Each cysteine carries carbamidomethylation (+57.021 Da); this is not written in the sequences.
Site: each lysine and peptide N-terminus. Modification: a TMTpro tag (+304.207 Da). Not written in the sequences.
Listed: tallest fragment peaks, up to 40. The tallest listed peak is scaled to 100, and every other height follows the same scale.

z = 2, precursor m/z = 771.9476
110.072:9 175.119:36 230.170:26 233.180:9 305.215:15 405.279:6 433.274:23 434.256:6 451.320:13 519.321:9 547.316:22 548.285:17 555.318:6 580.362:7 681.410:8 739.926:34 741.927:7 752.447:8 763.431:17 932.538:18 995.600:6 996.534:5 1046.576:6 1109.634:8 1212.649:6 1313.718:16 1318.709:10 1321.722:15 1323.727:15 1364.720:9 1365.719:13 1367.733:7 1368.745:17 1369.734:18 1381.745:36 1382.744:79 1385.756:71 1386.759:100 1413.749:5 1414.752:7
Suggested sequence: EKEMLER
ID confidence: fairly high
Alternatives: nothing close
Mods: only the fixed ones | Theoretical neutral mass: 1541.8733 Da | Explained intensity: 15% | Backbone bonds with an ion: 3 of 6 | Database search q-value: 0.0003 | Source protein: Tyrosine-protein kinase BAZ1B (BAZ1B, Q9UIG0) | Location: 567-573 | Organism: Homo sapiens | Neutral mass: 1541.881 Da | Order not fixed by the main ion series: K2-E3, M4-E6
Fragment annotation:
ion	m/z
y1 +R	175.119
y4 +MLE	548.285
y6 +KE	1109.634
y6^2	555.318
b1 +E	434.256
b3 +KE	995.600
precursor-NH3^2	763.431
cleaved tag	305.215

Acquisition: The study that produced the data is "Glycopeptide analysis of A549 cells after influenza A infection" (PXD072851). Enzyme: trypsin. Dissociation method: HCD.